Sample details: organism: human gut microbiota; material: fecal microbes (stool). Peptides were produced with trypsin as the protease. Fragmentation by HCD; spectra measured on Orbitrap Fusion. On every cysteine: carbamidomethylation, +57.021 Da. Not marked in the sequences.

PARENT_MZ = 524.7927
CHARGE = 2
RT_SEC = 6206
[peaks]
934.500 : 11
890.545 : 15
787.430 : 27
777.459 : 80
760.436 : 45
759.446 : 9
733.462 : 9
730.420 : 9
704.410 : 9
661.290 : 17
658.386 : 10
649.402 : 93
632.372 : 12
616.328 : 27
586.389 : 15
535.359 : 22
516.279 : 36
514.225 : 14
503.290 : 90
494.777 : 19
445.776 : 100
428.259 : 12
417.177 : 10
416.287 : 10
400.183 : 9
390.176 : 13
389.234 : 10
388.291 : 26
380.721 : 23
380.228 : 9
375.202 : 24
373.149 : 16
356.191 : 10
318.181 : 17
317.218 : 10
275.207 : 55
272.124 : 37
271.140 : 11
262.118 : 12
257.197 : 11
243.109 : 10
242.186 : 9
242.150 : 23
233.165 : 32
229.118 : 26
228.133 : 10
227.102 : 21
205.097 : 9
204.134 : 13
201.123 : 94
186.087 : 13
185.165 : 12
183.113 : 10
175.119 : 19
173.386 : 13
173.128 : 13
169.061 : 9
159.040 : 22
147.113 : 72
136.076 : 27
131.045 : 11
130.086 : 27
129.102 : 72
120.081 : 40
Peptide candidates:
1) [Carbamyl]-DLQNFLKK: very likely, 90%
Modified residues: carbamylation on the N-terminus
Elemental formula: C47H77N13O14
Theoretical neutral mass: 1047.5713 Da
Precursor error: -0.4 ppm
Intensity explained: 59%
Bonds covered: 7 of 7
Stretches of unproven order: none
Identified fragments: 120.08 (imm. F); 129.10 (y1-H2O); 130.09 (y1-NH3); 131.05 (a1); 147.11 (y1); 159.04 (b1); 242.15 (LQ internal); 242.19 (LK internal); 243.11 (QN internal); 257.20 (y2-H2O); 262.12 (NF internal); 272.12 (b2); 275.21 (y2); 356.19 (LQN internal); 375.20 (NFL internal); 380.72 (y6-NH3++); 388.29 (y3); 389.23 (y6++); 390.18 (QNF internal); 400.18 (b3); 445.78 (y7++); 514.23 (b4); 516.28 (precursor-NH3++); 535.36 (y4); 632.37 (y5-NH3); 649.40 (y5); 661.29 (b5); 760.44 (y6-NH3); 777.46 (y6); 890.55 (y7)